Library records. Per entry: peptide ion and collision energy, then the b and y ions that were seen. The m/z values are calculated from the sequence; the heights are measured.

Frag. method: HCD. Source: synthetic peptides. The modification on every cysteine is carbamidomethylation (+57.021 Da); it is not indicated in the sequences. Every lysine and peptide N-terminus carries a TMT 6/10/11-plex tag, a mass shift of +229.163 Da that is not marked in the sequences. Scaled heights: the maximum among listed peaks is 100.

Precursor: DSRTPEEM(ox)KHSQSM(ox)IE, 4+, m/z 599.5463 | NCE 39
  (148.060,39) (y1)
  (261.145,23) (y2)
  (294.669,14) (b3++)
  (345.197,100) (b1)
  (408.180,3) (y3)
  (432.229,13) (b2)
  (458.240,13) (b6++)
  (516.941,14) (b9+++)
  (522.762,19) (b7++)
  (562.628,35) (b10+++)
  (591.638,24) (b11+++)
  (634.324,25) (b12+++)
  (663.335,35) (b13+++)
  (712.347,12) (b14+++)

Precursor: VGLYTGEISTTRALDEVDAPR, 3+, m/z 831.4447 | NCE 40
  (175.119,34) (y1)
  (272.172,16) (y2)
  (329.239,17) (b1)
  (343.209,100) (y3)
  (386.260,17) (b2)
  (458.236,3) (y4)
  (499.344,21) (b3)
  (557.304,9) (y5)
  (621.826,1) (y11++)
  (662.407,14) (b4)
  (686.347,30) (y6)
  (715.865,4) (y13++)
  (754.420,4) (b12++)
  (763.455,9) (b5)
  (772.407,9) (y14++)
  (789.938,2) (b13++)
  (801.374,7) (y7)
  (820.477,12) (b6)
  (865.439,3) (y16++)
  (903.994,23) (b15++)
  (914.458,6) (y8)
  (915.963,3) (y17++)
  (949.519,32) (b7)
  (968.515,9) (b16++)
  (985.495,13) (y9)
  (997.495,4) (y18++)
  (1018.049,3) (b17++)
  (1054.037,4) (y19++)
  (1062.603,7) (b8)
  (1075.562,30) (b18++)
  (1082.548,9) (y20++)
  (1111.081,2) (b19++)
  (1149.635,4) (b9)
  (1159.608,3) (b20++)
  (1250.683,1) (b10)
  (1993.983,2) (y18)

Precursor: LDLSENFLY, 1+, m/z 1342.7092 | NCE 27
  (343.254,6) (b1)
  (458.281,24) (b2)
  (571.365,18) (b3)
  (658.397,14) (b4)
  (787.440,29) (b5)
  (901.483,41) (b6)
  (1048.551,79) (b7)
  (1161.635,100) (b8)

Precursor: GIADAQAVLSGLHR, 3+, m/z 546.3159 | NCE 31
  (175.119,11) (y1)
  (285.161,4) (y5++)
  (312.178,5) (y2)
  (341.703,8) (y6++)
  (391.238,4) (y7++)
  (400.276,7) (b2)
  (425.262,3) (y3)
  (471.313,11) (b3)
  (482.283,25) (y4)
  (569.315,77) (y5)
  (586.340,78) (b4)
  (657.377,42) (b5)
  (682.399,100) (y6)
  (781.468,49) (y7)
  (785.435,43) (b6)
  (852.505,45) (y8)
  (856.473,62) (b7)
  (955.541,18) (b8)

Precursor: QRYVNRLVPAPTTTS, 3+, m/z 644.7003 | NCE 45
  (106.050,54) (y1)
  (207.098,77) (y2)
  (257.669,27) (b2++)
  (339.200,12) (b3++)
  (358.229,77) (b1)
  (388.734,8) (b4++)
  (445.756,12) (b5++)
  (506.246,4) (y5)
  (514.330,15) (b2)
  (523.806,98) (b6++)
  (580.349,42) (b7++)
  (629.883,37) (b8++)
  (678.409,56) (b9++)
  (713.928,100) (b10++)
  (762.454,10) (b11++)
  (812.978,6) (b12++)
  (890.505,12) (b5)

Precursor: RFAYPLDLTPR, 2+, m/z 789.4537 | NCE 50
  (175.119,100) (y1)
  (272.172,68) (y2)
  (373.219,9) (y3)
  (386.271,48) (b1)
  (432.750,43) (b5++)
  (486.303,42) (y4)
  (533.340,12) (b2)
  (546.806,33) (b7++)
  (604.377,22) (b3)
  (767.440,32) (b4)
  (811.467,6) (y7)
  (864.493,4) (b5)
  (977.577,4) (b6)
  (1092.604,29) (b7)

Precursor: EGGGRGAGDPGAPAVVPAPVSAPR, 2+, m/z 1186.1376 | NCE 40
  (175.119,4) (y1)
  (272.172,7) (y2)
  (343.209,3) (y3)
  (359.213,6) (b1)
  (416.234,1) (b2)
  (430.241,2) (y4)
  (473.256,2) (b3)
  (530.277,3) (b4)
  (606.302,2) (b12++)
  (626.362,7) (y6)
  (654.828,2) (b13++)
  (686.378,5) (b5)
  (690.347,7) (b14++)
  (739.881,7) (b15++)
  (789.415,4) (b16++)
  (794.452,12) (y8)
  (871.458,4) (b8)
  (873.460,3) (b18++)
  (893.520,3) (y9)
  (986.485,100) (b9)
  (992.589,2) (y10)
  (1007.035,2) (y23++)
  (1160.679,10) (y12)
  (1211.597,2) (b12)
  (1231.716,2) (y13)
  (1288.737,2) (y14)
  (1385.790,77) (y15)
  (1577.823,2) (b16)

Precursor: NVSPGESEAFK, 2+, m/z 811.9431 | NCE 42
  (344.213,100) (b1)
  (376.276,32) (y1)
  (443.282,40) (b2)
  (523.344,21) (y2)
  (530.314,38) (b3)
  (594.381,20) (y3)
  (684.388,3) (b5)
  (723.424,5) (y4)
  (810.456,9) (y5)
  (813.430,6) (b6)
  (900.462,3) (b7)
  (996.520,3) (y7)
  (1029.505,6) (b8)
  (1093.573,13) (y8)
  (1100.542,2) (b9)
  (1180.605,4) (y9)
  (1279.673,1) (y10)

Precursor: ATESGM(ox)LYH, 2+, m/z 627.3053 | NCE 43
  (156.077,100) (y1)
  (301.207,11) (b1)
  (319.140,12) (y2)
  (402.255,9) (b2)
  (432.224,1) (y3)
  (531.298,18) (b3)
  (618.330,14) (b4)
  (675.351,80) (b5)
  (822.386,19) (b6)
  (935.471,3) (b7)

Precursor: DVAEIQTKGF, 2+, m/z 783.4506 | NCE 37
  (345.197,76) (b1)
  (444.266,37) (b2)
  (515.303,40) (b3)
  (580.366,27) (y3)
  (644.345,100) (b4)
  (672.400,18) (b8++)
  (681.413,34) (y4)
  (700.911,11) (b9++)
  (757.429,43) (b5)
  (809.472,31) (y5)
  (885.488,35) (b6)
  (922.556,22) (y6)
  (986.536,12) (b7)
  (1051.599,14) (y7)
  (1122.636,20) (y8)
  (1221.704,12) (y9)

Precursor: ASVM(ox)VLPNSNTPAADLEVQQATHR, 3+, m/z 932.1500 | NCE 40
  (175.119,26) (y1)
  (301.207,13) (b1)
  (312.178,9) (y2)
  (388.239,22) (b2)
  (413.226,7) (y3)
  (484.263,10) (y4)
  (487.308,63) (b3)
  (612.321,13) (y5)
  (634.343,100) (b4)
  (733.412,77) (b5)
  (740.380,17) (y6)
  (839.448,29) (y7)
  (846.496,54) (b6)
  (968.491,21) (y8)
  (1057.591,3) (b8)
  (1081.575,38) (y9)
  (1144.623,1) (b9)
  (1196.602,19) (y10)
  (1258.666,2) (b10)
  (1267.639,15) (y11)
  (1338.676,13) (y12)
  (1435.729,49) (y13)
  (1536.776,3) (y14)
  (1948.947,2) (y18)

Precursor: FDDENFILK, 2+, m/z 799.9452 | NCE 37
  (376.276,89) (y1)
  (377.239,22) (b1)
  (489.360,73) (y2)
  (492.266,57) (b2)
  (602.444,33) (y3)
  (607.292,100) (b3)
  (736.335,32) (b4)
  (749.512,21) (y4)
  (850.378,69) (b5)
  (863.555,19) (y5)
  (992.598,28) (y6)
  (997.446,84) (b6)
  (1107.625,19) (y7)
  (1110.531,52) (b7)
  (1222.652,14) (y8)
  (1223.615,28) (b8)

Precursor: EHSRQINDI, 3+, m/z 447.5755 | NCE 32
  (132.102,10) (y1)
  (247.129,9) (y2)
  (248.639,7) (b2++)
  (292.156,1) (b3++)
  (359.213,7) (b1)
  (370.206,10) (b4++)
  (434.235,18) (b5++)
  (490.777,17) (b6++)
  (496.272,2) (b2)
  (547.799,41) (b7++)
  (583.304,1) (b3)
  (605.312,100) (b8++)
  (845.448,1) (y7)

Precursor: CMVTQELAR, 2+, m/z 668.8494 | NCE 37
  (175.119,100) (y1)
  (246.156,10) (y2)
  (359.240,41) (y3)
  (390.201,51) (b1)
  (488.283,7) (y4)
  (521.241,46) (b2)
  (616.341,10) (y5)
  (620.310,66) (b3)
  (717.389,24) (y6)
  (721.357,37) (b4)
  (816.457,20) (y7)
  (849.416,39) (b5)
  (947.498,39) (y8)
  (978.459,85) (b6)
  (1091.543,17) (b7)